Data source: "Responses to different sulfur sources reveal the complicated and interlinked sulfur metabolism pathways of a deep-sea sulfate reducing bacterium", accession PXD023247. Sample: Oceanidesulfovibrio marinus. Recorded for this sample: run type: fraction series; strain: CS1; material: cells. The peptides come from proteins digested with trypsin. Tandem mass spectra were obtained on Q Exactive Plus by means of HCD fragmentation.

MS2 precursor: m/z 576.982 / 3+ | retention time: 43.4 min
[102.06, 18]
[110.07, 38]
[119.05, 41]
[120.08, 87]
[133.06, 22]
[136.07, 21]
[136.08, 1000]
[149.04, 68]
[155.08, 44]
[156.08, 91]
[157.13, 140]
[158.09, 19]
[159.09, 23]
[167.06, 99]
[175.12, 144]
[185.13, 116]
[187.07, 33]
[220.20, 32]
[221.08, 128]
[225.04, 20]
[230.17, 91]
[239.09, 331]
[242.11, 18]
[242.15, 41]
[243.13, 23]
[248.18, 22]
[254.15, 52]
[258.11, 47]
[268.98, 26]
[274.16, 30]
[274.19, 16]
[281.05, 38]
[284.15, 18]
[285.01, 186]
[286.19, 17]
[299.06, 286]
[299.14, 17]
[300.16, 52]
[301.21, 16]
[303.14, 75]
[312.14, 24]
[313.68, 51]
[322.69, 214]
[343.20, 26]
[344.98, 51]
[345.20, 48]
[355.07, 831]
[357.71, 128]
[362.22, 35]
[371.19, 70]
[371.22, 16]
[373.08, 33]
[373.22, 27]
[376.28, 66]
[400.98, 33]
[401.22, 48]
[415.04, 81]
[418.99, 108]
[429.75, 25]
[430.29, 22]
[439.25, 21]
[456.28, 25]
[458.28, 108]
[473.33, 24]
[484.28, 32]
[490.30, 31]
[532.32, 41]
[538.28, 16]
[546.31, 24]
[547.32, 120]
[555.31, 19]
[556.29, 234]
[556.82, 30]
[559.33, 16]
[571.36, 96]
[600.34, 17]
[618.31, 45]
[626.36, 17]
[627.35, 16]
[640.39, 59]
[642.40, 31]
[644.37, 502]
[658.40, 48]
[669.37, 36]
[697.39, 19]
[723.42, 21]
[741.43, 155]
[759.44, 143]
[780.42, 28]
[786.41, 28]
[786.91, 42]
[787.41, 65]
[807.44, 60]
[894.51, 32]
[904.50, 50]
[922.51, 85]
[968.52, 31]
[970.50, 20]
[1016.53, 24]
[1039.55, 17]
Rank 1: (tmt)-DILSTYYPGTTLR
Est. probability: 99%
Mods: a TMT 6/10/11-plex tag on the N-terminus
Formula: C76[13C]4H126N17[15N]O24
Matched intensity: 40%
Bond coverage: 10 of 12
Precursor neutral mass: 1727.924 Da
Stretches of unproven order: T10-L12
Peaks accounted for:
136.08,imm(Y)
158.09,y_1-NH3
175.12,y_1
230.17,tag ion
274.16,y_5++
313.68,y_6-H2O++
322.69,y_6++
345.20,b_1
430.29,a_2
458.28,b_2
490.30,y_4
547.32,y_5
571.36,b_3
626.36,y_6-H2O
627.35,y_6-NH3
640.39,b_4-H2O
644.37,y_6
658.40,b_4
741.43,b_5-H2O
759.44,b_5
807.44,y_7
894.51,a_6
904.50,b_6-H2O
922.51,b_6
970.50,y_8